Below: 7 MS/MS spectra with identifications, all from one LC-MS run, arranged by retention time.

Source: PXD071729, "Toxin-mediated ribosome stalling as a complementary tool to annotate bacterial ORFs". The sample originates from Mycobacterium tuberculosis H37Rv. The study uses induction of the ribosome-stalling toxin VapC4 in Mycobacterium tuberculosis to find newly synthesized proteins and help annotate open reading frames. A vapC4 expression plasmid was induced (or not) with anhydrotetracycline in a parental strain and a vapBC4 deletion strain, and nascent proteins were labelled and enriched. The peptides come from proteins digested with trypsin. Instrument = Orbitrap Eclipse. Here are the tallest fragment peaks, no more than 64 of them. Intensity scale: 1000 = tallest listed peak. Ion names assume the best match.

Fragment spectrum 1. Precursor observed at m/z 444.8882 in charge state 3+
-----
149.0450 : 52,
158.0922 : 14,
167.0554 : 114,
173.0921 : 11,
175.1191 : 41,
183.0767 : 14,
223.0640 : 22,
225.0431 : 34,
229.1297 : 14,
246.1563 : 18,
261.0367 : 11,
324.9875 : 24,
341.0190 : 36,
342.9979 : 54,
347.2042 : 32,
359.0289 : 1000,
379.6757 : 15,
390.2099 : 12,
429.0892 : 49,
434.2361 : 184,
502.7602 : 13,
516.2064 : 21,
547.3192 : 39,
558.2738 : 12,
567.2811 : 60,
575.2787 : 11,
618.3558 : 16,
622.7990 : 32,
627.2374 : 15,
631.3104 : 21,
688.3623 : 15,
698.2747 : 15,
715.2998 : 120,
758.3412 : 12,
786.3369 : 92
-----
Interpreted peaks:
m/z 175.1191: y1+ +R
m/z 246.1563: y2+ +A
m/z 347.2042: y3+ +T
m/z 434.2361: y4+ +S
m/z 547.3192: y5+ +L
m/z 618.3558: y6+ +A
m/z 502.7602: y9++ +RDD
m/z 567.2811: y10++ +E
m/z 631.3104: y11++ +Q
m/z 715.2998: b6+
m/z 786.3369: b7+ +A
m/z 158.0922: y1-NH3+
m/z 229.1297: y2-NH3+
m/z 558.2738: y10-H2O++
m/z 622.7990: y11-NH3++
m/z 183.0767: b2-NH3+
m/z 698.2747: b6-NH3+
m/z 758.3412: a7+
m/z 516.2064: int(ERDD)
Candidate: AQERDDALSTAR
Estimated probability: 99%

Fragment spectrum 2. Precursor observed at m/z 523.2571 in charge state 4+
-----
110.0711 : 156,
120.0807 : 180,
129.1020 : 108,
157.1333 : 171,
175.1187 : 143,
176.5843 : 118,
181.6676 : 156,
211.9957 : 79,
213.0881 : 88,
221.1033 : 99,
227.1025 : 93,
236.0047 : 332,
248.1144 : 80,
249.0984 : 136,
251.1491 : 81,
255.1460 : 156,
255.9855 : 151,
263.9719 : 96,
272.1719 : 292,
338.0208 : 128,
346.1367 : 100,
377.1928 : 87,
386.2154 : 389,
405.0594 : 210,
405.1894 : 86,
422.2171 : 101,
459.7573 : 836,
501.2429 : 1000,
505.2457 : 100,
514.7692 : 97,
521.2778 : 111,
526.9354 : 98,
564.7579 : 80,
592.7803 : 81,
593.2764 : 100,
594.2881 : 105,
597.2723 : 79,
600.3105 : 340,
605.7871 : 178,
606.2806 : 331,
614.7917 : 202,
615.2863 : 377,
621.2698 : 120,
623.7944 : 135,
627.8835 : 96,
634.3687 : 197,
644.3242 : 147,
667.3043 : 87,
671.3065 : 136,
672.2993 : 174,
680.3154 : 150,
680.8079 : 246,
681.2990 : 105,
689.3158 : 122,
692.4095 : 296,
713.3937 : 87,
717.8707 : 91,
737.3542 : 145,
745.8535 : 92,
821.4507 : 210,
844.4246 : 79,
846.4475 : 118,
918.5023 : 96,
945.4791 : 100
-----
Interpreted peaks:
m/z 175.1187: y1+ +R
m/z 272.1719: y2+ +P
m/z 386.2154: y3+ +N
m/z 501.2429: y4+ +D
m/z 600.3105: y5+ +V
m/z 713.3937: y6+ +L
m/z 945.4791: y8+ +TM
m/z 422.2171: b4+
m/z 623.7944: b11++
m/z 689.3158: b12++ +M
m/z 745.8535: b13++ +L
m/z 255.1460: y2-NH3+
m/z 717.8707: y12-H2O++
m/z 248.1144: b2-H2O+
m/z 249.0984: b2-NH3+
m/z 405.1894: b4-NH3+
m/z 505.2457: b5-H2O+
m/z 621.2698: b6-NH3+
m/z 564.7579: b10-NH3++
m/z 614.7917: b11-H2O++
m/z 615.2863: b11-NH3++
m/z 680.3154: b12-H2O++
m/z 680.8079: b12-NH3++
m/z 251.1491: int(LH)
m/z 110.0711: imm. H
Candidate: QHGVTDEQLHTMLVDNPR
Estimated probability: 99%

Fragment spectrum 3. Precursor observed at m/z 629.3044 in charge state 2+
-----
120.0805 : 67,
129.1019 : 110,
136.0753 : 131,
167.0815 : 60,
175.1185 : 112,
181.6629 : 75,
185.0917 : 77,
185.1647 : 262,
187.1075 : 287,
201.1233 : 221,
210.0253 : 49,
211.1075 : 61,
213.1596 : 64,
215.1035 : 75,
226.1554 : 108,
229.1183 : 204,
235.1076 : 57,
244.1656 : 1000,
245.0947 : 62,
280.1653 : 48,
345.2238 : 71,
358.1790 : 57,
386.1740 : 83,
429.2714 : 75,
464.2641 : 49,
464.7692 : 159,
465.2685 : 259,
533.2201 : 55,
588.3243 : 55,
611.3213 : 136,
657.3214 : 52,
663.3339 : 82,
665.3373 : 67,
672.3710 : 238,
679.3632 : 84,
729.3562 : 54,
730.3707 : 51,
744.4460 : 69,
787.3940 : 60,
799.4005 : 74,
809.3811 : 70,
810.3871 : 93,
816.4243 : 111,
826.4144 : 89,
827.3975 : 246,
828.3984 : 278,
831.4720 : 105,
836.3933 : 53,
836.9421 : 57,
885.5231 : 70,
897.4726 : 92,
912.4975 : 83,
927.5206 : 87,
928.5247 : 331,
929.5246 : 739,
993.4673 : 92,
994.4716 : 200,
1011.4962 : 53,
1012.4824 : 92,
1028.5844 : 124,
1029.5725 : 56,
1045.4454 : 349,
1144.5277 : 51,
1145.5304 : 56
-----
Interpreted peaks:
m/z 657.3214: y5+
m/z 1045.4454: y9+
m/z 1144.5277: y10+ +V
m/z 213.1596: b2+ +IV
m/z 129.1019: y1-H2O+
m/z 185.1647: a2+
m/z 120.0805: imm. F
m/z 1145.5304: y10+ isotope
Candidate: IVDGSEFSEFK
Estimated probability: 90%

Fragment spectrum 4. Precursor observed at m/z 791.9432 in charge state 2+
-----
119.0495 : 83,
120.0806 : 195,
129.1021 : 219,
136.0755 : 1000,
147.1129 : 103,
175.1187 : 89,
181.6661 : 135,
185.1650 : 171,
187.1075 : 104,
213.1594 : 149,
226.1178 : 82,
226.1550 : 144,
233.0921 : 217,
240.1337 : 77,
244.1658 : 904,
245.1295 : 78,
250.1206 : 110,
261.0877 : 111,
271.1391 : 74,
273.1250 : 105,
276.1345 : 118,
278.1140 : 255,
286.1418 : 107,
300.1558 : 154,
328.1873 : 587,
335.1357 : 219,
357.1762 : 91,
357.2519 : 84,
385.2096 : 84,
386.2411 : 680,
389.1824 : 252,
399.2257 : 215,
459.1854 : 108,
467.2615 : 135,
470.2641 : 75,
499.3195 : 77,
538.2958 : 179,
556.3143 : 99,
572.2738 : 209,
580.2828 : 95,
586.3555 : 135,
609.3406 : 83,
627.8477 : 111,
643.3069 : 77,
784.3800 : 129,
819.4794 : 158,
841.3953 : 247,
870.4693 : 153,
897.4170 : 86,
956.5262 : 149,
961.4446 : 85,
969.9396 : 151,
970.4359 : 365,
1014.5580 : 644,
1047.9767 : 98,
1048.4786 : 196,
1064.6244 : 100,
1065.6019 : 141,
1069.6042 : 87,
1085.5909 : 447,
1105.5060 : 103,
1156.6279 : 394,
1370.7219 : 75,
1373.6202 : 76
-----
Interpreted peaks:
m/z 147.1129: y1+ +K
m/z 386.2411: y4+ +PAA
m/z 499.3195: y5+ +L
m/z 586.3555: y6+ +S
m/z 1014.5580: y11+
m/z 1085.5909: y12+ +A
m/z 1156.6279: y13+ +A
m/z 1370.7219: y15+ +DV
m/z 213.1594: b2+ +VL
m/z 328.1873: b3+ +D
m/z 129.1021: y1-H2O+
m/z 470.2641: y10-H2O++
m/z 185.1650: a2+
m/z 240.1337: int(PAA)
m/z 286.1418: int(DVA)
m/z 357.1762: int(DVAA)
m/z 399.2257: int(LDVA)
Candidate: VLDVAAGSGNISLPAAK
Estimated probability: 99%

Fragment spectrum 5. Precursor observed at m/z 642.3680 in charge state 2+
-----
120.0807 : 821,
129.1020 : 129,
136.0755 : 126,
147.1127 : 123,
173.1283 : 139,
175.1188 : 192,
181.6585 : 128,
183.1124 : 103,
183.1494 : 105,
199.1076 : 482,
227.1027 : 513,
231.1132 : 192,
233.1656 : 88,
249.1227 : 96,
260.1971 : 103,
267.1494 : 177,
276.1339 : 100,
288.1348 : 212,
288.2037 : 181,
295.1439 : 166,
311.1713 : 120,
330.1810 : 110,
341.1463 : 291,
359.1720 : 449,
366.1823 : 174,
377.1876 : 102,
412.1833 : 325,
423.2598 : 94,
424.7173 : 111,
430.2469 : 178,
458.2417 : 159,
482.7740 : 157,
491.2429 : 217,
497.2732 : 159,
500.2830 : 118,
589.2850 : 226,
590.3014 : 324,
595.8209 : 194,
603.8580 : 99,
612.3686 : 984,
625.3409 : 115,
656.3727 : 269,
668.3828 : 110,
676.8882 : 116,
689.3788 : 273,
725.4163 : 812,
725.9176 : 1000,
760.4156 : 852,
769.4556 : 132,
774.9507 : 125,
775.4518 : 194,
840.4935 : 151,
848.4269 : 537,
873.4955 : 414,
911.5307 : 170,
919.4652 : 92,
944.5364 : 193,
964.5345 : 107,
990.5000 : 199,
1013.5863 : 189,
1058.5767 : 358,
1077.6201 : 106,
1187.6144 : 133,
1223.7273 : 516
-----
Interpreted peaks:
m/z 175.1188: y1+ +R
m/z 288.2037: y2+ +L
m/z 500.2830: y4+ +PD
m/z 656.3727: y6+ +GV
m/z 769.4556: y7+ +I
m/z 840.4935: y8+ +A
m/z 911.5307: y9+ +A
m/z 497.2732: b6-H2O+
Candidate: ASTLAAIGVPDLR
Estimated probability: 90%
Likely interfering peptide: AGFTVPEPLSLRPHYIK (3+), giving y1+ 147.1127, y2+ 260.1971, b3+ 276.1339, y3+ 423.2598, y8+ 1013.5863, y10+ 1223.7273

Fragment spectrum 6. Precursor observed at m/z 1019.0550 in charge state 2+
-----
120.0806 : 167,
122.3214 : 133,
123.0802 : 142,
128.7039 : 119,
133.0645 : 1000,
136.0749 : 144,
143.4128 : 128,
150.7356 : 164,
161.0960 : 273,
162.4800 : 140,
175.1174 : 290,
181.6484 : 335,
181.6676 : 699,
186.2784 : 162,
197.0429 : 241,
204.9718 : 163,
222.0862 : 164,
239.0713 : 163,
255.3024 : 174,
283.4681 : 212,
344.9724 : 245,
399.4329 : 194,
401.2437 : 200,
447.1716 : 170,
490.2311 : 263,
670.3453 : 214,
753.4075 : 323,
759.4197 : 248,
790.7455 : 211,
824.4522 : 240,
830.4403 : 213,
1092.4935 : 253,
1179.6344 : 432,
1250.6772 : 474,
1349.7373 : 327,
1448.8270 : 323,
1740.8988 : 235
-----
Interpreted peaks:
m/z 753.4075: y7+
m/z 824.4522: y8+ +A
m/z 1179.6344: y12+
m/z 1250.6772: y13+ +A
m/z 1349.7373: y14+ +V
m/z 1448.8270: y15+ +V
m/z 490.2311: b5+
m/z 670.3453: b7-H2O+
m/z 120.0806: imm. F
m/z 136.0749: imm. Y
Candidate: FGGIDVVVANAGIASYGSVLK
Estimated probability: 90%

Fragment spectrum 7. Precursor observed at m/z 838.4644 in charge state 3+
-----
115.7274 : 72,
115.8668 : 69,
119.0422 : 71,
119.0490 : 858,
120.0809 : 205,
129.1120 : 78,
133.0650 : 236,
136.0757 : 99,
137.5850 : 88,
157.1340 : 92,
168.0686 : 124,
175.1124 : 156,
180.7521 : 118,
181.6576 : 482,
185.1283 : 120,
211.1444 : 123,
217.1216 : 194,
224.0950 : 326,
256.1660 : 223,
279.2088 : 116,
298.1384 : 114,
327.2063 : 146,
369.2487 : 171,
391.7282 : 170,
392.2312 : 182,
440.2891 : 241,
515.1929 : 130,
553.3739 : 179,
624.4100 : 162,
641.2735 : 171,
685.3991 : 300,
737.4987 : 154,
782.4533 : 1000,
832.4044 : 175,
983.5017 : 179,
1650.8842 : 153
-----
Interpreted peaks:
m/z 685.3991: y7+
m/z 782.4533: y8+ +P
m/z 391.7282: y8++
m/z 832.4044: y15++
m/z 185.1283: b2+ +AL
m/z 256.1660: b3+ +A
m/z 369.2487: b4+ +I
m/z 440.2891: b5+ +A
m/z 553.3739: b6+ +L
m/z 737.4987: b8+ +IA
m/z 157.1340: a2+
m/z 129.1120: imm. R
m/z 136.0757: imm. Y
Candidate: ALAIALIALPYYQDTNPPLAASAR
Estimated probability: 90%